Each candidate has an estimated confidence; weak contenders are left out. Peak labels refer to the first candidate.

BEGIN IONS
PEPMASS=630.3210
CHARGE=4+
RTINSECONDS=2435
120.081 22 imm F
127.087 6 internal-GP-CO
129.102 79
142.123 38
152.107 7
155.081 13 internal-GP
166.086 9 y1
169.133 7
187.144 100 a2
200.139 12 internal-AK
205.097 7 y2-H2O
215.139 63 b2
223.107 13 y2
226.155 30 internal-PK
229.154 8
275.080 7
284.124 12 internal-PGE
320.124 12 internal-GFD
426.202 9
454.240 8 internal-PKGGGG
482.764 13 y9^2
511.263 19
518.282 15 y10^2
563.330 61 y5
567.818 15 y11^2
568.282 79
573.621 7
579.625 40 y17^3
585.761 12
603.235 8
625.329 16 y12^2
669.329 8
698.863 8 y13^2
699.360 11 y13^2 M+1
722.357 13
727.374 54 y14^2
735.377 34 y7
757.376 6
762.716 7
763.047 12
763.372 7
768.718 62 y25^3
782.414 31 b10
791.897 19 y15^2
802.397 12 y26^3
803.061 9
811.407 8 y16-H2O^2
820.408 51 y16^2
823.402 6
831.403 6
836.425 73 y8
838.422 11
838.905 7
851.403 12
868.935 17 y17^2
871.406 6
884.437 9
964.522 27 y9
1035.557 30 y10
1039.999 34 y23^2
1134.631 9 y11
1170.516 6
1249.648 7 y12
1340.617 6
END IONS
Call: ITPKGGGGGGPGEGFDVAKTGDARIGF [confident]
Mods: none; Elemental formula: C110H172N32O36; Monoisotopic mass: 2517.2612 Da; Share of listed intensity explained: 70%; Cleavages seen: 17 of 26; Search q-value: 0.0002; Observed mass: 2517.255 Da; Order not shown by the fragments: P3-K4, G21-D22, A23-I25

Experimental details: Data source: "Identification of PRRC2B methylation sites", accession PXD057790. The sample derives from Homo sapiens. The sample: strain: HEK 293T; extract: chymotrypsin digest. Proteolytic enzyme: chymotrypsin. Fragmentation: HCD; instrument: Q Exactive.